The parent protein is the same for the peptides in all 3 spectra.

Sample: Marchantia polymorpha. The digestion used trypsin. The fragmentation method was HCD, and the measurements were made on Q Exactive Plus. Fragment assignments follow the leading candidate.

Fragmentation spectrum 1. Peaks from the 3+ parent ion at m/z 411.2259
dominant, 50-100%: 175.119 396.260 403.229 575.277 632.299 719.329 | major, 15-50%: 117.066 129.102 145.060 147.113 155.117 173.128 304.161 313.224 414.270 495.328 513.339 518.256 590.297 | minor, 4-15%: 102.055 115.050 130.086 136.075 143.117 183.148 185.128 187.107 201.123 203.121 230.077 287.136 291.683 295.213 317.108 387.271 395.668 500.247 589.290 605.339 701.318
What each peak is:
102.055  imm. E
115.050  internal-GG
117.066  internal-SG-28
145.060  internal-SG
173.128  internal-TV-28
175.119  y1
185.128  internal-AL
187.107  internal-VS
201.123  internal-TV
230.077  internal-GGD
287.136  y2-17
291.683  b6-18^2+
295.213  b3-18
304.161  y2
313.224  b3
317.108  internal-SGGD
396.260  b4-18
403.229  y3
414.270  b4
495.328  b5-18
500.247  y4-18
513.339  b5
518.256  y4
575.277  y5
632.299  y6
701.318  y7-18
719.329  y7
Candidate sequences: {"KALTVSGGDVER": "confident"}

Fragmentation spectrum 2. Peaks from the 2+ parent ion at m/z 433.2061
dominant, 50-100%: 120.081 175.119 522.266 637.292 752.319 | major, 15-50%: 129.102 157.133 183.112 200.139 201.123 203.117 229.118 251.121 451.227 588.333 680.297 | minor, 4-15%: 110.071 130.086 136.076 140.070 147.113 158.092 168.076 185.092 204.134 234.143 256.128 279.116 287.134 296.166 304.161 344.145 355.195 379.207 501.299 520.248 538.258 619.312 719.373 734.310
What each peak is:
120.081  imm. F
158.092  y1-17
175.119  y1
201.123  a2
229.118  b2
287.134  y2-17
304.161  y2
344.145  b3
451.227  y3
522.266  y4
637.292  y5
734.310  y6-18
752.319  y6
Candidate sequences: {"LDDAFER": "confident"}

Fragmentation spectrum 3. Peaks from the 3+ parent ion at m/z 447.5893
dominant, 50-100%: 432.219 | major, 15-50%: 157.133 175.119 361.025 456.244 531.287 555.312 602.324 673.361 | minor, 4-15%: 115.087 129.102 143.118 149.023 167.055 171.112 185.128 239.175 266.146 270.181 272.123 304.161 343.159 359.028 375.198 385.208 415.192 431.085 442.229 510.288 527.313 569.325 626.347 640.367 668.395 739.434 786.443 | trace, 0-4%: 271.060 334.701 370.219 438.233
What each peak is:
143.118  internal-AV-28
157.133  a2
171.112  internal-AV
175.119  y1
185.128  b2
266.146  y5^2+
270.181  internal-GVL
272.123  internal-VDG
304.161  y2
343.159  internal-AVDG
375.198  y3
385.208  internal-DGVL
415.192  y4-17
432.219  y4
438.233  b5-18
456.244  b5
531.287  y5
555.312  b6
602.324  y6
668.395  b7
673.361  y7
739.434  b8
786.443  y8
Candidate sequences: {"LAVDGVLAAVGAER": "confident"}

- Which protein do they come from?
  Ubiquitin carboxyl-terminal hydrolase (AXG93_2381s1230, A0A176VP45).

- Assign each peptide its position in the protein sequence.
  LAVDGVLAAVGAER (136-149), LDDAFER (348-354), KALTVSGGDVER (708-719).

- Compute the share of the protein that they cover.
  33 of the 816 residues, or 4%.